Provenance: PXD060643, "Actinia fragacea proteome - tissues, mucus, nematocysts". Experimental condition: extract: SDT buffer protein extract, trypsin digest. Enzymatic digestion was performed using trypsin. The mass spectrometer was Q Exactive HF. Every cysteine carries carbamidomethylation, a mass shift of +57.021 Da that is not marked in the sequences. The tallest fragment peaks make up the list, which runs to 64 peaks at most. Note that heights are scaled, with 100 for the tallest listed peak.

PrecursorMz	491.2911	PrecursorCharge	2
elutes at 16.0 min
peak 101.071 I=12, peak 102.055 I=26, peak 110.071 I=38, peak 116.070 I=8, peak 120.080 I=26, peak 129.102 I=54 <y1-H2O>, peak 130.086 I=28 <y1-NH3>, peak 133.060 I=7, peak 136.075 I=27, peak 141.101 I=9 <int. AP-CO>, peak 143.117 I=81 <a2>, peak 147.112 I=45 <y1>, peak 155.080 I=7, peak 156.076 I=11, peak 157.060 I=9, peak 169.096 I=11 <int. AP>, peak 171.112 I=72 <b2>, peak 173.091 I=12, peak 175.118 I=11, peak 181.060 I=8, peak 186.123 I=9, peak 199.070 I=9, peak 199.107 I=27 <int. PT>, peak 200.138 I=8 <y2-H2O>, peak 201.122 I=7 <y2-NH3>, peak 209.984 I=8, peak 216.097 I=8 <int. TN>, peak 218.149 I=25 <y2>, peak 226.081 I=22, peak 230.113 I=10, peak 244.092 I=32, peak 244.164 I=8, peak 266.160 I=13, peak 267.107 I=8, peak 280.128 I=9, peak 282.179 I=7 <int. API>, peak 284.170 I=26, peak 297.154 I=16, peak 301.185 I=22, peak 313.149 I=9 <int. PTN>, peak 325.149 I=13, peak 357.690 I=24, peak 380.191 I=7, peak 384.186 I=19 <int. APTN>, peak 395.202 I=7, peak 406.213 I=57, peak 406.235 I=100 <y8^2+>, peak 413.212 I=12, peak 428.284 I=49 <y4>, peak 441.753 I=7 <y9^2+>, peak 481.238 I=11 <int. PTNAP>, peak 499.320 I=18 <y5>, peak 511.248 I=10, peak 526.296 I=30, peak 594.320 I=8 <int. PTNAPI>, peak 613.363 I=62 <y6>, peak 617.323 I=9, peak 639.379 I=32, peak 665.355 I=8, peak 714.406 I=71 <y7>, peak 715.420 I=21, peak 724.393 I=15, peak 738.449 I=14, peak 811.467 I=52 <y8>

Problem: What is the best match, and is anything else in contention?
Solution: VAPTNAPIAK
Assignment confidence: very strong, 99%

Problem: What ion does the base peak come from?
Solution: Assignment for m/z 406.235: y8^2+, i.e. the last 8 residues (PTNAPIAK), charge 2+.

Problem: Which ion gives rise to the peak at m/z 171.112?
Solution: That's b2 at m/z 171.112, in other words the first 2 residues (VA), charge 1+.

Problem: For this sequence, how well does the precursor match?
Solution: Calculated m/z: 491.2900; error: +2.2 ppm.